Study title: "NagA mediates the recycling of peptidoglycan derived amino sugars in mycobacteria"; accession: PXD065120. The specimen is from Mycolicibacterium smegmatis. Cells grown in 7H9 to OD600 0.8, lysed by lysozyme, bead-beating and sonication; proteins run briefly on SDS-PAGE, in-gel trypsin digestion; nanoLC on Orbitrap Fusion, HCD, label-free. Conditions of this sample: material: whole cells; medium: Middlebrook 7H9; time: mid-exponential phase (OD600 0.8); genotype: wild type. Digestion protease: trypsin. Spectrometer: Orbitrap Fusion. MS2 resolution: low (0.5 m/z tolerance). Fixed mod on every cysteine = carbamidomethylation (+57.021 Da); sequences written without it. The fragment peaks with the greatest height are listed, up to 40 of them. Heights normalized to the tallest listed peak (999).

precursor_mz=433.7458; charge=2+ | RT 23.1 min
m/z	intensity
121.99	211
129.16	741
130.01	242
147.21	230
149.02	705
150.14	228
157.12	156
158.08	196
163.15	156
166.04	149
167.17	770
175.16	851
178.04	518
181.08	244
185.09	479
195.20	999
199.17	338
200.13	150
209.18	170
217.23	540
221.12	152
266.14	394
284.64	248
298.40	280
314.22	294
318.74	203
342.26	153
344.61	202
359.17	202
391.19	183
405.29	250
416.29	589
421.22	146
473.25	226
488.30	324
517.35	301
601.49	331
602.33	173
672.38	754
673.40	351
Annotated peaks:
- 157.12: y1-18
- 158.08: y1-17
- 167.17: a2
- 175.16: y1
- 195.20: b2
- 266.14: b3
- 342.26: y3-17
- 359.17: y3
- 405.29: y7^2
- 488.30: y4
- 601.49: y5
- 602.33: y5 isotope
- 672.38: y6
- 673.40: y6 isotope
Peptide candidates:
#1 GHAIEIAR [0.99]
Mods: none; Elemental formula: C37H63N13O11; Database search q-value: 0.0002; Source protein: Diacylglycerol kinase catalytic region (MSMEI_1879, I7G5B6); Residues: 41-48; Protein's organism: Mycolicibacterium smegmatis; Observed mass: 865.477 Da; Residues the ladder does not order: I6-A7